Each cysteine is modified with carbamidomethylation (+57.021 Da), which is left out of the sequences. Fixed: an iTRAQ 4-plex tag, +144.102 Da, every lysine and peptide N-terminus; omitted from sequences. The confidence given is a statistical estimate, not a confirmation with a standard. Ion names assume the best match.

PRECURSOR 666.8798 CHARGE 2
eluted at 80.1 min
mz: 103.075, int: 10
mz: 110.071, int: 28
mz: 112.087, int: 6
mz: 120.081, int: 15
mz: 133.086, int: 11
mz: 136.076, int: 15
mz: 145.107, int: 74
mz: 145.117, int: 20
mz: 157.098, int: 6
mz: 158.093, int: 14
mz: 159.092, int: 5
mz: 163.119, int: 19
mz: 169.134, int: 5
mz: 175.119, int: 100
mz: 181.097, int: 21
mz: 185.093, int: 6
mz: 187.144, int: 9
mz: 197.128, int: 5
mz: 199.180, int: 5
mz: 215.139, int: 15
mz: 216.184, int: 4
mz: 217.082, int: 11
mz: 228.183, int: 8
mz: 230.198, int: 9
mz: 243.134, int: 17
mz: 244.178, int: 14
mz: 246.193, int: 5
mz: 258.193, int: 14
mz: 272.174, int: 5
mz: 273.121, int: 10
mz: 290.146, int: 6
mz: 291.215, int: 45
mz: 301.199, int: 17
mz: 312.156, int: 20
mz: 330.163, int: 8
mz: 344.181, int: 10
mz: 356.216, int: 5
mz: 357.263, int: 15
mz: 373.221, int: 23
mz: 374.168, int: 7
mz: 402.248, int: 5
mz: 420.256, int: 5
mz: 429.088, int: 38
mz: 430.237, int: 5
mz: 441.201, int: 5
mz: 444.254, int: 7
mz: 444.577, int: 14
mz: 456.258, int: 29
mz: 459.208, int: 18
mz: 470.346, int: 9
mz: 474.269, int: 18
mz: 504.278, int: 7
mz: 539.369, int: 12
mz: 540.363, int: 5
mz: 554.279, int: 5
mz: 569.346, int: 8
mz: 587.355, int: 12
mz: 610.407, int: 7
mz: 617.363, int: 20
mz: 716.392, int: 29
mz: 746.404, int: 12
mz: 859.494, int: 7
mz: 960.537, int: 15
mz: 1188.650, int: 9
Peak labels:
* 175.119 = y1
* 456.258 = b3-18
* 716.392 = b5
* 373.221 = b2
* 617.363 = y5
* 459.208 = int(DTIE)
* 474.269 = b3
* 960.537 = y8
* 158.093 = y1-17
* 258.193 = b1
* 746.404 = y6
* 587.355 = b4
* 344.181 = int(TIE)
* 273.121 = y2-17
* 230.198 = a1
* 569.346 = b4-18
* 374.168 = y3-17
* 504.278 = y4
* 859.494 = y7
* 290.146 = y2
* 112.087 = imm(R-17)
* 356.216 = int(IEI)
Top hit: IDTIEIITDR (confidence 99%)
PTMs: only the fixed ones | Formula: C55[13C]3H101N14[15N]O20 | Calculated monoisotopic mass: 1331.7418 Da | Precursor error: +2.4 ppm | Share of listed intensity explained: 40% | From protein: Heterogeneous nuclear ribonucleoproteins A2/B1 (HNRNPA2B1, P22626) | Protein positions: 138-147 | Neutral mass: 1331.745 Da | Residues whose order the peaks leave open: I7-T8

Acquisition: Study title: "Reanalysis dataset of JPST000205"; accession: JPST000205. Organism of origin: Homo sapiens. The sample: strain: HCT116; material: cells; health: colorectal cancer; itraq mix: metastatic clone (116, 117) vs non-metastatic parent clone (114, 115). The peptides result from digestion with trypsin. Instrument: LTQ Orbitrap Velos.